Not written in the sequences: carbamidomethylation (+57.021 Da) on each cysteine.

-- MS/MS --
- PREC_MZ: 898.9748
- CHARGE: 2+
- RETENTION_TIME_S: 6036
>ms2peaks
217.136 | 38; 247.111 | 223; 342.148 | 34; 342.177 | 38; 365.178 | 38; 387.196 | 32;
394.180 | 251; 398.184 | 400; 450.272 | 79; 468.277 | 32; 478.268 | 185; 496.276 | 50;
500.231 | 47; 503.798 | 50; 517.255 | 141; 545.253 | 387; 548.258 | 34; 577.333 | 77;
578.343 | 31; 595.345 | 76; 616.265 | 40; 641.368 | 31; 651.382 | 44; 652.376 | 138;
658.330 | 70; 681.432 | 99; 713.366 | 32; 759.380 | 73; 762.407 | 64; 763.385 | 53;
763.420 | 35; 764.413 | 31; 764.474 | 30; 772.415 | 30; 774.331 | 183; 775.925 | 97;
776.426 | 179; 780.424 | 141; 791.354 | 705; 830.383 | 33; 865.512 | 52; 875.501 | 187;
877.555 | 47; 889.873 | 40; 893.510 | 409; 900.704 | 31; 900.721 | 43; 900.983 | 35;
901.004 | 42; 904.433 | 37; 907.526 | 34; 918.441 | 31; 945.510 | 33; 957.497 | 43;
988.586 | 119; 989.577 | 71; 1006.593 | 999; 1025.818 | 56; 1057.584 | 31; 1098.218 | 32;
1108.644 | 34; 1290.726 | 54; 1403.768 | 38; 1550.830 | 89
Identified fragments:
247.11: y2+ +PM
394.18: y3+ +F
791.35: y6+ +PWN
904.43: y7+ +I
496.28: b5+
595.35: b6+ +V
780.42: b8+ +GQ
893.51: b9+ +I
1006.59: b10+ +I
1403.77: b13+ +PWN
1550.83: b14+ +F
774.33: y6-NH3+
478.27: b5-H2O+
577.33: b6-H2O+
762.41: b8-H2O+
875.50: b9-H2O+
988.59: b10-H2O+
865.51: a9+
398.18: int. PWN
545.25: int. PWNF
Possible identities:
#1 EPIGVVGQIIPWNFPM (confident)
Elemental formula: C86H129N19O21S; Mass error: +1.1 ppm; Intensity explained: 67%; Backbone bonds with an ion: 7 of 15; Precursor neutral mass: 1795.935 Da; Specificity: one end was not made by the enzyme; Residues whose order the peaks leave open: E1-V5, G7-Q8, P11-N13, P15-M16

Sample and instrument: Sampled organism(s): Adineta vaga. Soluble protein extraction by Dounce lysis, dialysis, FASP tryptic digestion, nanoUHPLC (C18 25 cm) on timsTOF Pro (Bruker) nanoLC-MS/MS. Sample conditions: material: whole animal soluble protein extract. Proteins were cut into peptides with trypsin. Mass spectrometer: timsTOF Pro.